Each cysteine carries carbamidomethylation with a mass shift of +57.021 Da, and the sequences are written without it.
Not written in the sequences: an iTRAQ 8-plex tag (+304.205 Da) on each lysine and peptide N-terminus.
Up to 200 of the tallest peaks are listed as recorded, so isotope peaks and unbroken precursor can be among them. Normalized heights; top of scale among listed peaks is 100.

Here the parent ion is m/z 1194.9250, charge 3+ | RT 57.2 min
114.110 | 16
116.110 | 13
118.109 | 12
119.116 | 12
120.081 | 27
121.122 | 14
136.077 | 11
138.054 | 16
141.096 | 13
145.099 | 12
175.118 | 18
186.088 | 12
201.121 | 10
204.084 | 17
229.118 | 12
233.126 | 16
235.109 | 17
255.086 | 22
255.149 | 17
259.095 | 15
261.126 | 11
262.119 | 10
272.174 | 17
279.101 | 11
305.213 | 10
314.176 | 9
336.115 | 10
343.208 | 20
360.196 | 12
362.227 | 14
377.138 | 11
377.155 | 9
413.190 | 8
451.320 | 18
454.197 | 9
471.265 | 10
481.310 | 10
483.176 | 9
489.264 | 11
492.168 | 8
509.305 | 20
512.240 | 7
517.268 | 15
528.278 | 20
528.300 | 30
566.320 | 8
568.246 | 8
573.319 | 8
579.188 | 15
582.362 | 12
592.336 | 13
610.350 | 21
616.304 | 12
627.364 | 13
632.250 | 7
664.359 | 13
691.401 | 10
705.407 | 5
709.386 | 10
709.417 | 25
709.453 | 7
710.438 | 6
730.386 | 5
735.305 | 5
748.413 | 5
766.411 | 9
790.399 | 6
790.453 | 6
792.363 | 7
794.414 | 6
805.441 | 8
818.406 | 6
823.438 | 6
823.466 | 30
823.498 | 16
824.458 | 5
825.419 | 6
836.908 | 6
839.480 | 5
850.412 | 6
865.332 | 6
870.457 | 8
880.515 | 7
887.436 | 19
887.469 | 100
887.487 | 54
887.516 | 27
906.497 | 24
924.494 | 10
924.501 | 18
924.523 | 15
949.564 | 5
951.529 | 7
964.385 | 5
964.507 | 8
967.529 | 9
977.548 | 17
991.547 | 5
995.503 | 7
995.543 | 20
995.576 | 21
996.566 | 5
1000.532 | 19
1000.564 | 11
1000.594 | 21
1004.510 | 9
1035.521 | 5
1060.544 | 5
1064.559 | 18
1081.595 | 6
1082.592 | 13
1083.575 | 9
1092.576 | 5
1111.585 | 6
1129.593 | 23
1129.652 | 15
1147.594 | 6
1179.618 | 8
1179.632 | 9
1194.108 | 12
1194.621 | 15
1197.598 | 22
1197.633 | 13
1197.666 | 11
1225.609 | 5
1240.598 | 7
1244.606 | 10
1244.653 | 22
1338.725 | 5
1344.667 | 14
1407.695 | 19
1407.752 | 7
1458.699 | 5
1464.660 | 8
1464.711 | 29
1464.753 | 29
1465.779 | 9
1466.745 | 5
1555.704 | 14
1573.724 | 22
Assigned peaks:
175.118 y1
272.174 y2
343.208 y3
471.265 y5
528.278 y6
627.364 y7
314.176 y7^2
887.469 y9
1000.564 y10
1129.593 y11
1244.606 y12
1407.695 y13
1464.711 y14
362.227 b1
509.305 b2
610.350 b3
709.417 b4
823.466 b5
924.501 b6
995.543 b7
1082.592 b8
1197.598 b9
1344.667 b10
1458.699 b11
1573.724 b12
255.149 y2-NH3
870.457 y9-NH3
1111.585 y11-H2O
592.336 b3-H2O
691.401 b4-H2O
805.441 b5-H2O
906.497 b6-H2O
977.548 b7-H2O
1064.559 b8-H2O
1179.618 b9-H2O
1555.704 b12-H2O
481.310 a2
582.362 a3
186.088 int GGA
201.121 int TV
229.118 int VE
262.119 int FN
336.115 int GYD
492.168 int DFND
136.077 imm. Y
305.213 tag ion
114.110 reporter ion
116.110 reporter ion
118.109 reporter ion
119.116 reporter ion
121.122 reporter ion
Interpretation: GFTVNTASDFNDVVEAFGYDELPYVGGAAPR (0.99)
Elemental formula: C155[13C]7H236N39[15N]O52
Theoretical neutral mass: 3581.7257 Da
Precursor error: +7.6 ppm
Matched intensity: 46%
Observed mass: 3581.753 Da

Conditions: Species: Arachis hypogaea. Recorded for this sample: run type: fraction series; material: shell; extract: high-pH reversed-phase peptide fraction; itraq channels: mixed treatment conditions. Protease: trypsin. The mass spectrometer was TripleTOF 5600.